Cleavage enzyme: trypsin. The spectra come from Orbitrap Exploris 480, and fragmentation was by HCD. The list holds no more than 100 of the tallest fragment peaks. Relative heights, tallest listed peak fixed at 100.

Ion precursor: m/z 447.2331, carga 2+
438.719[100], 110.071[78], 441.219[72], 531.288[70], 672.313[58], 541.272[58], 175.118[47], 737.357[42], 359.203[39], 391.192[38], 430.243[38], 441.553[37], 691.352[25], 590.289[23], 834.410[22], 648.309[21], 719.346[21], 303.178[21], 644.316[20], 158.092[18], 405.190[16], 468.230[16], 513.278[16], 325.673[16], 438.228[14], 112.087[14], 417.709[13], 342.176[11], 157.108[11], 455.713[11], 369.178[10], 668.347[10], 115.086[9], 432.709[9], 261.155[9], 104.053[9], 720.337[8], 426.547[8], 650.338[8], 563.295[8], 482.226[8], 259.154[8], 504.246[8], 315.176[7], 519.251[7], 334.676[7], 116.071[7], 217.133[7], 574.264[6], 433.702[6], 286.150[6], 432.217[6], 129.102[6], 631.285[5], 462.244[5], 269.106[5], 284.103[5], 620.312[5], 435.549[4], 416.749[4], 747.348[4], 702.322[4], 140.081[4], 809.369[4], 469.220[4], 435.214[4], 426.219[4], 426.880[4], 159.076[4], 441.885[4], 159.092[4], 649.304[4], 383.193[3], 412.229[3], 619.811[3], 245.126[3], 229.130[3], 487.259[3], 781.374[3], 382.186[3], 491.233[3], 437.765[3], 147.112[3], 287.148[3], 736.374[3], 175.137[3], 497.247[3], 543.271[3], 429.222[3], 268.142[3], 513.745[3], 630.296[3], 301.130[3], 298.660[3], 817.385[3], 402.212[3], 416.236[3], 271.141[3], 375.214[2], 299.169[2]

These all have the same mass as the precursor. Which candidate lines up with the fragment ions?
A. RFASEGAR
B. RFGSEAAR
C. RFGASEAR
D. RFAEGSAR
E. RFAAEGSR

RFASEGAR, candidate A. How many b and y ions does each candidate match? 11 for A, 6 for B, 6 for C, 8 for D and 7 for E.

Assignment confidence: 99%
Marked peaks: 175.118 y1, 303.178 y3, 432.217 y4, 519.251 y5, 590.289 y6, 737.357 y7, 369.178 y7^2, 375.214 b3, 462.244 b4, 648.309 b6, 719.346 b7, 157.108 y1-H2O, 158.092 y1-NH3, 229.130 y2-NH3, 286.150 y3-NH3, 720.337 y7-NH3, 287.148 b2-NH3, 574.264 b5-NH3, 630.296 b6-H2O, 631.285 b6-NH3, 702.322 b7-NH3, 620.312 a6, 691.352 a7, 438.228 precursor-H2O^2, 438.719 precursor-NH3^2, 112.087 R-NH3 immonium